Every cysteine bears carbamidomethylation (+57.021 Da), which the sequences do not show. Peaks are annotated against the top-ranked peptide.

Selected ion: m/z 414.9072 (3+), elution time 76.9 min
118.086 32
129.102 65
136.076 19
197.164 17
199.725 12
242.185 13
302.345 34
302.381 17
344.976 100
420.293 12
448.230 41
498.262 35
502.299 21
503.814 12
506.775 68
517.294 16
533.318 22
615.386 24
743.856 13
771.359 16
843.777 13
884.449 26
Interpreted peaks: 118.086 [y(1) +V], 502.299 [y(4) +RDL], 615.386 [y(5) +L], 242.185 [b(2) +KL], 506.775 [b(8)^2+], 498.262 [b(8)-NH3^2+]
Leading candidate: KLEEQLRDLV
Probability: 0.99
Could also be: none in contention
Elemental formula: C54H95N15O18 | Monoisotopic mass: 1241.6980 Da | Matched intensity: 31% | Bond coverage: 5 of 9 | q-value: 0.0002 | Protein: Maintenance of telomere capping protein 3, mitochondrial (MTC3, P53077) | Organism: Saccharomyces cerevisiae | Measured neutral mass: 1241.700 Da

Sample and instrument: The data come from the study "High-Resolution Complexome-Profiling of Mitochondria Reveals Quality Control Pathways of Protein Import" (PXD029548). The sample was taken from Saccharomyces cerevisiae. Conditions of this sample: material: isolated mitochondria; extract: digitonin-solubilised protein complexes, blue native gel slice; fraction: gel slice 113. The peptides come from proteins digested with trypsin. The spectra were recorded on Orbitrap Exploris 480.